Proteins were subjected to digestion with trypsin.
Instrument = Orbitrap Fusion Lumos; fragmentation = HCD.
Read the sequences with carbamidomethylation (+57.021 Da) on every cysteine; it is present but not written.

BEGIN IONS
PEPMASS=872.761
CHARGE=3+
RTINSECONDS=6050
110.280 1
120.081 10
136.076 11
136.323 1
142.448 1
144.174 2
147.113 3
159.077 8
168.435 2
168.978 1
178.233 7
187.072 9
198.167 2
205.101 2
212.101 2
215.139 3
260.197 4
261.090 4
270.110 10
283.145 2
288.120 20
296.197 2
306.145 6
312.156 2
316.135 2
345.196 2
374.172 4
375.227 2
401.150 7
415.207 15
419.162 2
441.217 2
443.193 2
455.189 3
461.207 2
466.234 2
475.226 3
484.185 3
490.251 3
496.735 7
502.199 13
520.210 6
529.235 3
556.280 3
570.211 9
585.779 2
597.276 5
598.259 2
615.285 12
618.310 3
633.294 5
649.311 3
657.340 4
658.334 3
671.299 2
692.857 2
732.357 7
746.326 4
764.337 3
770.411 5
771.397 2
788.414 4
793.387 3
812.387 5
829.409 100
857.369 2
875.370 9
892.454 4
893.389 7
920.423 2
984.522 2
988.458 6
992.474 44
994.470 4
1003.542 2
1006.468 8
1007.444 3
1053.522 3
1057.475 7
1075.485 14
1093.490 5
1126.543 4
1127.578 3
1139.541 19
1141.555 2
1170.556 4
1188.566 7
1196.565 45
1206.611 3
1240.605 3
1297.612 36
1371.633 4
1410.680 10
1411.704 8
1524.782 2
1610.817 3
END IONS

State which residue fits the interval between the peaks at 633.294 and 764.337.
Taking the difference yields 131.043, in agreement with methionine (M), residue mass 131.040.

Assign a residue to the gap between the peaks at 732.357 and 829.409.
The match is proline (P): gap 97.052, residue mass 97.053.

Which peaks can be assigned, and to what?
147.113 y1 +K, 260.197 y2 +L, 375.227 y3 +D, 490.251 y4 +D, 618.310 y5 +Q, 732.357 y6 +N, 829.409 y7 +P, 415.207 y7++, 992.474 y8 +Y, 496.735 y8++, 1139.541 y9 +F, 1196.565 y10 +G, 1297.612 y11 +T, 649.311 y11++, 1410.680 y12 +L, 1610.817 y14 +SL, 187.072 b2 +DA, 288.120 b3 +T, 419.162 b4 +M, 520.210 b5 +T, 633.294 b6 +I, 764.337 b7 +M, 893.389 b8 +E, 1006.468 b9 +I, 1093.490 b10 +S, 812.387 y7-NH3, 1206.611 y21-H2O++, 270.110 b3-H2O, 401.150 b4-H2O, 502.199 b5-H2O, 615.285 b6-H2O, 746.326 b7-H2O, 875.370 b8-H2O, 988.458 b9-H2O, 1075.485 b10-H2O, 1188.566 b11-H2O, 159.077 a2, 215.139 int. TI, 261.090 int. ME, 306.145 int. TGF, 455.189 int. PNQD, 461.207 int. MEIS, 475.226 int. TIME, 120.081 imm(F), 136.076 imm(Y)

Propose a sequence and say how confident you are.
DATMTIMEISLLTGFYPNQDDLK, 99%

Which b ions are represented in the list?
b2, b3, b4, b5, b6, b7, b8, b9 and b10.

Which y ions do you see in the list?
y1, y2, y3, y4, y5, y6, y7, y8, y9, y10, y11, y12 and y14.

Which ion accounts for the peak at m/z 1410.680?
The m/z 1410.680 peak is y12, meaning the last 12 residues (LTGFYPNQDDLK), charge 1+.

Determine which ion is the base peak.
The ion y7 gives the peak at m/z 829.409; it corresponds to the last 7 residues (PNQDDLK), charge 1+.